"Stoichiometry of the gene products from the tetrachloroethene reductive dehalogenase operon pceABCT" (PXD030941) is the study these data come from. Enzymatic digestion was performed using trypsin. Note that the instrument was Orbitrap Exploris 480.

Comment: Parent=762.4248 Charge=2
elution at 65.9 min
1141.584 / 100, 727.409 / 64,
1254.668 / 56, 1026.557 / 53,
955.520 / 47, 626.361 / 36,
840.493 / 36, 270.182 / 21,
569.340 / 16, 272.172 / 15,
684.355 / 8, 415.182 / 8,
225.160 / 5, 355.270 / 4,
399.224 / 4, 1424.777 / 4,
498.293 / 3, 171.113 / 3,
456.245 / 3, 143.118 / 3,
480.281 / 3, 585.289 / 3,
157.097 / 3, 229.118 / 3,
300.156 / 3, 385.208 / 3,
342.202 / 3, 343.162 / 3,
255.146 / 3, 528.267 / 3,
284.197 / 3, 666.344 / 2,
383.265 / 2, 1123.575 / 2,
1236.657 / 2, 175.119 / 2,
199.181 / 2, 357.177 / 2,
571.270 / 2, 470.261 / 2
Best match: VGILDADITGPSIPR 99%
PTMs: none | Elemental formula: C67H114N18O22 | Intensity explained: 84% | Bond coverage: 10 of 14 | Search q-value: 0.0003 | Precursor neutral mass: 1522.835 Da | Stretches of unproven order: A6-D7, G10-I13
Assignments:
mz,ion
175.12,y_1
272.17,y_2
626.36,y_6
727.41,y_7
840.49,y_8
1026.56,y_10
1141.58,y_11
1254.67,y_12
1424.78,y_14
157.10,b_2
270.18,b_3
383.27,b_4
498.29,b_5
684.36,b_7
255.15,y_2-17
1123.58,y_11-18
1236.66,y_12-18
480.28,b_5-18
666.34,b_7-18
355.27,a_4
143.12,int GI-28
171.11,int GI
229.12,int LD
284.20,int GIL
300.16,int LDA
342.20,int ILD
343.16,int TGPS
399.22,int GILD
415.18,int LDAD